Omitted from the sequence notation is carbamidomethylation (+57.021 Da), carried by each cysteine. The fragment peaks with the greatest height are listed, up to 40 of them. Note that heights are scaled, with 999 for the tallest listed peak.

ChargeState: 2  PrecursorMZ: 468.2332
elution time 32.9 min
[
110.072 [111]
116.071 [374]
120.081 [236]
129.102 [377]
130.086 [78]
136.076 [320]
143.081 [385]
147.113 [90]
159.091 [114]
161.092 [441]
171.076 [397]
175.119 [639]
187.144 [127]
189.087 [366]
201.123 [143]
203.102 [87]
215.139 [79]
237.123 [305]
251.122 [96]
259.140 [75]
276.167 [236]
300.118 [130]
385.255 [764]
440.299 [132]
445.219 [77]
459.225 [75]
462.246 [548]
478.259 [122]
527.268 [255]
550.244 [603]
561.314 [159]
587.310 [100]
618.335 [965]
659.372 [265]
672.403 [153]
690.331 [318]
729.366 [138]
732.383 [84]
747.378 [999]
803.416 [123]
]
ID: STEGVWTR, very high
Modified residues: none
Formula: C40H62N12O14
Intensity explained: 48%
Bond coverage: 6 of 7
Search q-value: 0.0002
Taxon: Phaffia rhodozyma
Neutral mass: 934.452 Da
Annotation:
[
110.072 [111] <none>
116.071 [374] <none>
120.081 [236] <none>
129.102 [377] <none>
130.086 [78] <none>
136.076 [320] <none>
143.081 [385] <none>
147.113 [90] <none>
159.091 [114] <immonium W>
161.092 [441] <a2>
171.076 [397] <b2-H2O>
175.119 [639] <y1>
187.144 [127] <none>
189.087 [366] <b2>
201.123 [143] <none>
203.102 [87] <none>
215.139 [79] <none>
237.123 [305] <none>
251.122 [96] <none>
259.140 [75] <y2-NH3>
276.167 [236] <y2>
300.118 [130] <b3-H2O>
385.255 [764] <none>
440.299 [132] <none>
445.219 [77] <y3-NH3>
459.225 [75] <p-H2O++>
462.246 [548] <y3>
478.259 [122] <none>
527.268 [255] <none>
550.244 [603] <none>
561.314 [159] <y4>
587.310 [100] <none>
618.335 [965] <y5>
659.372 [265] <none>
672.403 [153] <none>
690.331 [318] <none>
729.366 [138] <y6-H2O>
732.383 [84] <none>
747.378 [999] <y6>
803.416 [123] <none>
]

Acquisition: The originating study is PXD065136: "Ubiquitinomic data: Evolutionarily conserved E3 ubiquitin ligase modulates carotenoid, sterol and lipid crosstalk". The biological source of the sample is Phaffia rhodozyma. The sample: strain: CBS 6938; genotype: wild type; material: cells; time: 12 h culture; extract: K-ε-GG ubiquitin remnant peptide enrichment. Proteins were proteolysed with trypsin. Instrument used: Q Exactive HF-X. Fragmentation used: HCD.